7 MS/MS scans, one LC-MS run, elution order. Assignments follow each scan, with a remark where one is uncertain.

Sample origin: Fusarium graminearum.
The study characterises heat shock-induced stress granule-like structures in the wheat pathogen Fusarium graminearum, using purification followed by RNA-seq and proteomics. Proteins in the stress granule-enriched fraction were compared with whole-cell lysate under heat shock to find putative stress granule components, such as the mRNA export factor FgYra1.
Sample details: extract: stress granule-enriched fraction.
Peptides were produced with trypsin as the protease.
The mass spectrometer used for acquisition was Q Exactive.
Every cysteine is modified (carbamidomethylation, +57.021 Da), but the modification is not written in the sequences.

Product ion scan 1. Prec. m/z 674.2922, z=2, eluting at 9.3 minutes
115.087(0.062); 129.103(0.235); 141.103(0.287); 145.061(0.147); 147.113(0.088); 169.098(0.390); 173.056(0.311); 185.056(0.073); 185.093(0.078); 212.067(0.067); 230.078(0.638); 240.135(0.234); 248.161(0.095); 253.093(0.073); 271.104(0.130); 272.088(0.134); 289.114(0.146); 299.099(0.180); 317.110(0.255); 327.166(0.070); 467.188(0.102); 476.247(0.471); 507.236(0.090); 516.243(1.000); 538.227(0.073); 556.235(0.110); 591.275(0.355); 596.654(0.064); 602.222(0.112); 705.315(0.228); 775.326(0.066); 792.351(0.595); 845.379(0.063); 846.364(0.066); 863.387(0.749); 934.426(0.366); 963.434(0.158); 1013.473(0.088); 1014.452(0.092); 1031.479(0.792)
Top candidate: ELEM(+15.99)THDNNTK (possible)
Identified fragments: y1-H2O = 129.103, y1 = 147.113, y2 = 248.161, y4 = 476.247, y5 = 591.275

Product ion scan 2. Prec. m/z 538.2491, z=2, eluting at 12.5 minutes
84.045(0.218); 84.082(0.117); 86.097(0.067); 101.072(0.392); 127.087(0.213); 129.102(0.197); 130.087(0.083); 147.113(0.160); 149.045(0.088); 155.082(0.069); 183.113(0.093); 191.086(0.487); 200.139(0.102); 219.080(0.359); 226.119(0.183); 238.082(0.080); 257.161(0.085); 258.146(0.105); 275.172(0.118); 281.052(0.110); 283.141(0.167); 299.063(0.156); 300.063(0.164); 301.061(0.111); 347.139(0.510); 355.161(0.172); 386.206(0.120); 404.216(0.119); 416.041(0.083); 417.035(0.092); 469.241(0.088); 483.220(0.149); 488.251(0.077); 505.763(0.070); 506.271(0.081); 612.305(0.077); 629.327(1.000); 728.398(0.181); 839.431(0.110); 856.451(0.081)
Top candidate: unassigned
Part of the spectrum fits: M(+15.99)AQVPQEQK, charge 2, m/z 537.77; its peaks: y1 = 147.113, b2 = 219.080, y2 = 275.172, b3 = 347.139, y3 = 404.216, y5 = 629.327, y6 = 728.398, y7 = 856.451

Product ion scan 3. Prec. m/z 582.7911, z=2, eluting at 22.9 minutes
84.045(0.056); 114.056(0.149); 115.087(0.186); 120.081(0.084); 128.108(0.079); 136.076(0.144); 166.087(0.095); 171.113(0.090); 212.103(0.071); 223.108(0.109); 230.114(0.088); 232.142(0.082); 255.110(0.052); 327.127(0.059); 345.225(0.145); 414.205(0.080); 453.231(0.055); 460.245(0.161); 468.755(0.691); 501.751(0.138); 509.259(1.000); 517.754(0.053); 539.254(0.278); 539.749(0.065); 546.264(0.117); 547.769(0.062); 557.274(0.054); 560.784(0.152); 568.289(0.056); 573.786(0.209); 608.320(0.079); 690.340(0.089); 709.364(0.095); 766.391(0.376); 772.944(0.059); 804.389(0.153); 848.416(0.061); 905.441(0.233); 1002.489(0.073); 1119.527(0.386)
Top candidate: no confident match

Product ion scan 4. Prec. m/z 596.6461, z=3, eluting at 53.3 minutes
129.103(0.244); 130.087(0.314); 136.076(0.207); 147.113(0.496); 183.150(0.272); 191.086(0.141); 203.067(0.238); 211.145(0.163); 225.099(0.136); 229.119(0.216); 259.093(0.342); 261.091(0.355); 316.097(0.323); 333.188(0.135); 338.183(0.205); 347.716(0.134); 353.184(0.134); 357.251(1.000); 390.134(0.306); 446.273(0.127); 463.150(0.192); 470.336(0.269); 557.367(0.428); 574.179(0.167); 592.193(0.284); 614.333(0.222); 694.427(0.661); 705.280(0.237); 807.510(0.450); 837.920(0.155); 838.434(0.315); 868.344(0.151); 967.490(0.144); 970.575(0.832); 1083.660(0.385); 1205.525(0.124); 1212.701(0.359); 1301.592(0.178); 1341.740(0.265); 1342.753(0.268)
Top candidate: no peptide assigned
Part of the spectrum fits: INSMEEIYLHSLPIK, charge 3, m/z 596.32; its peaks: y1 = 147.113, y3 = 357.251, y4 = 470.336, y5 = 557.367, y6 = 694.427, y7 = 807.510, y8 = 970.575, y9 = 1083.660, y10 = 1212.701, y11 = 1341.740

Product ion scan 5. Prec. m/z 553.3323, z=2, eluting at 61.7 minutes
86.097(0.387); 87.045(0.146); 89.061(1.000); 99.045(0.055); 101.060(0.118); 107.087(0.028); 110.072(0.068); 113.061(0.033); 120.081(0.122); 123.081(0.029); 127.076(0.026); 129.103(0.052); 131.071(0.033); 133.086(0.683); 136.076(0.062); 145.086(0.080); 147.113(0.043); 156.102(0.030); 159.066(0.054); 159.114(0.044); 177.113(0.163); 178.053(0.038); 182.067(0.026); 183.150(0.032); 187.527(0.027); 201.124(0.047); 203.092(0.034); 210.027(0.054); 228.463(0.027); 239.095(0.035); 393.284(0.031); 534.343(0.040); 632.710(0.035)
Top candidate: no confident match

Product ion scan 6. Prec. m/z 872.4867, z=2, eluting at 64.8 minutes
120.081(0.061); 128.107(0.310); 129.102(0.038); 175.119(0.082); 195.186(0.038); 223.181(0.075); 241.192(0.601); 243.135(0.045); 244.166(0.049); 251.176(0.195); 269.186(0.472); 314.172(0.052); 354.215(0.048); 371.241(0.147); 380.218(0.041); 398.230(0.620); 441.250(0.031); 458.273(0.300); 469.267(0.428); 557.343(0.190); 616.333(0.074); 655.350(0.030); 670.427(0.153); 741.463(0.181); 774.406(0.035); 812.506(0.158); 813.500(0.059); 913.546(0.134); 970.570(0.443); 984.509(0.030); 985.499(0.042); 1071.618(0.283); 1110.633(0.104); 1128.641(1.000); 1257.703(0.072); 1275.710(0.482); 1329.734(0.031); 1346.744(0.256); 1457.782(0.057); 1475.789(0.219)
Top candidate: unknown

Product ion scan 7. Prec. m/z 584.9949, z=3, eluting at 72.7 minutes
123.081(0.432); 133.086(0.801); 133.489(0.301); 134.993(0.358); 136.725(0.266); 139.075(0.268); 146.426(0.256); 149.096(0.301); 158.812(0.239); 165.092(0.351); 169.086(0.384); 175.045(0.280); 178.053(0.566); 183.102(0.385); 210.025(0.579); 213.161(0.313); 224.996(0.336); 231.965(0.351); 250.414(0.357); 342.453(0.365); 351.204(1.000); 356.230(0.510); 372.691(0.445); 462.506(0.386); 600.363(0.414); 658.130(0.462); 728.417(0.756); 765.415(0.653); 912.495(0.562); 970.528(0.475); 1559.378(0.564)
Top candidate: NKLPFAGLFDSLVFGK (probable)
PTMs: none | Formula: C85H129N19O21 | Matched intensity: 25% | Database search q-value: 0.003 | Organism: Gibberella zeae | Order not fixed by the main ion series: N1-L3, P4-G7, D10-V13, F14-K16
Identified fragments: y3 = 351.204, b3 = 356.230, b7 = 728.417, y7 = 765.415, y8 = 912.495